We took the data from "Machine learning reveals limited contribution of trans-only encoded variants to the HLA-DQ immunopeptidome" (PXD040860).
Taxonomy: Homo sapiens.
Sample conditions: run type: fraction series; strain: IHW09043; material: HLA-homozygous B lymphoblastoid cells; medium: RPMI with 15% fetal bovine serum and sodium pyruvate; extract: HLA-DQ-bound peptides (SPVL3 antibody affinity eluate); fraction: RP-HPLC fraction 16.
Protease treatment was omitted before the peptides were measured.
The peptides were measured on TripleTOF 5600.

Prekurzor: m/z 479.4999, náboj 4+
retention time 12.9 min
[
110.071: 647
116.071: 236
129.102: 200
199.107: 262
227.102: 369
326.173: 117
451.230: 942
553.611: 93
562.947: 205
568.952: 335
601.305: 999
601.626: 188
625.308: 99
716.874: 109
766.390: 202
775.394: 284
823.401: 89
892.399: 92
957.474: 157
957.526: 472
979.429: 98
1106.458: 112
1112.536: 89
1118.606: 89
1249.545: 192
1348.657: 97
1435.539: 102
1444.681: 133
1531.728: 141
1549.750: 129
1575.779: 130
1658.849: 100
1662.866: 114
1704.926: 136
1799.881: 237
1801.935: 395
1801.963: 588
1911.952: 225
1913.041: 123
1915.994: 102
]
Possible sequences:
- IPEVKVHSGRGAGAESSHP: 0.90
Calculated monoisotopic mass: 1913.9708 Da
Precursor error: -0.1 ppm
Explained intensity: 50%
Bond coverage: 8 of 18
Protein's organism: Homo sapiens
Measured neutral mass: 1913.970 Da
Labelled peaks:
[
110.071: 647 = imm H
116.071: 236 = y1
129.102: 200 = unassigned
199.107: 262 = unassigned
227.102: 369 = unassigned
326.173: 117 = PEV internal
451.230: 942 = y18(4+)
553.611: 93 = unassigned
562.947: 205 = unassigned
568.952: 335 = y17(3+)
601.305: 999 = y18(3+)
601.626: 188 = unassigned
625.308: 99 = y13(2+)
716.874: 109 = unassigned
766.390: 202 = unassigned
775.394: 284 = unassigned
823.401: 89 = b17-NH3(2+)
892.399: 92 = unassigned
957.474: 157 = unassigned
957.526: 472 = unassigned
979.429: 98 = unassigned
1106.458: 112 = unassigned
1112.536: 89 = y12
1118.606: 89 = unassigned
1249.545: 192 = y13
1348.657: 97 = y14
1435.539: 102 = unassigned
1444.681: 133 = unassigned
1531.728: 141 = unassigned
1549.750: 129 = unassigned
1575.779: 130 = b16
1658.849: 100 = unassigned
1662.866: 114 = b17
1704.926: 136 = unassigned
1799.881: 237 = b18
1801.935: 395 = y18
1801.963: 588 = unassigned
1911.952: 225 = unassigned
1913.041: 123 = unassigned
1915.994: 102 = unassigned
]